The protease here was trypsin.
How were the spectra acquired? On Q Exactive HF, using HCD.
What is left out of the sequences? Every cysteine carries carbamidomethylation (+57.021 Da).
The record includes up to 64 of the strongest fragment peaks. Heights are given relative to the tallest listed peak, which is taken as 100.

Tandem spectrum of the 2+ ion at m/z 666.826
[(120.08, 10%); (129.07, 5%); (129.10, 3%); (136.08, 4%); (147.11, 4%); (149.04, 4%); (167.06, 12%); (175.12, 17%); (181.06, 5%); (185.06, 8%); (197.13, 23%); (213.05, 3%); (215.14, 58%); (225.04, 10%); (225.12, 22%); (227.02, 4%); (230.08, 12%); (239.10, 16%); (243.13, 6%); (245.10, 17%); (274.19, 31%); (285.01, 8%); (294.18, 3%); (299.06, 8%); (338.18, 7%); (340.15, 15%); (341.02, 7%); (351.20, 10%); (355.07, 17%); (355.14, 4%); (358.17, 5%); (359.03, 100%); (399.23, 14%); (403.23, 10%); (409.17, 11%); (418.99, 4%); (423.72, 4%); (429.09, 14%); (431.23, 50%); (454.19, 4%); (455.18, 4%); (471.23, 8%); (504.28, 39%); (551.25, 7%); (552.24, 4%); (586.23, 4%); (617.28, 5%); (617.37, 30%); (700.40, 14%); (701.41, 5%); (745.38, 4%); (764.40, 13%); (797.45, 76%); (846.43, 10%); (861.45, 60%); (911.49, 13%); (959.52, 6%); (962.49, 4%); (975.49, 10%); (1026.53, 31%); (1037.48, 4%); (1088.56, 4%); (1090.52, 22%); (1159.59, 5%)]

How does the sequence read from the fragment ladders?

From precursor m/z 666.826 and charge 2+, the neutral mass comes to 1331.637 Da.

y ions, from the C-terminus, starting at water plus a proton (19.018):
y1 175.12: +156.10 = R
y2 274.19: +99.07 = V
y3 403.23: +129.04 = E
y4 504.28: +101.05 = T
y5 617.37: +113.09 = L/I
y6 764.40: +147.03 = M(+15.99)
y7 861.45: +97.05 = P
y8 975.49: +114.04 = N
y9 1090.52: +115.03 = D
From the last y ion up to MH+: 242.12 = perhaps E + L/I, or K + N (order unknown)

b series, read from the N-terminus, starting from a proton (1.007):
b2 243.13: +242.12 = perhaps E + L/I, or K + N (order unknown)
b3 358.17: +115.04 = D

What the steps support is [242.12 Da]DNPM[+15.9949]LTEVR; they leave the rest open. L is written for L/I.

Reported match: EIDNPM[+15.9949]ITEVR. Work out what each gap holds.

242.12: EI, 242.127 by calculation
The peptide's calculated mass is 1331.639 Da.

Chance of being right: 0.99
Annotation: y7-CH4SO 797.45, y7 861.45, a2 215.14, y7++ 431.23, y4 504.28, y9-CH4SO 1026.53, y2 274.19, y5 617.37, b2-H2O 225.12, y9 1090.52, y1 175.12, internal PM[+15.9949] 245.10, b3-H2O 340.15, y7-CH4SO++ 399.23, y6-CH4SO 700.40, y8-CH4SO 911.49, y6 764.40, internal DN 230.08, y3 403.23, y8 975.49, b5-H2O 551.25, b2 243.13, b3 358.17, b4-H2O 454.19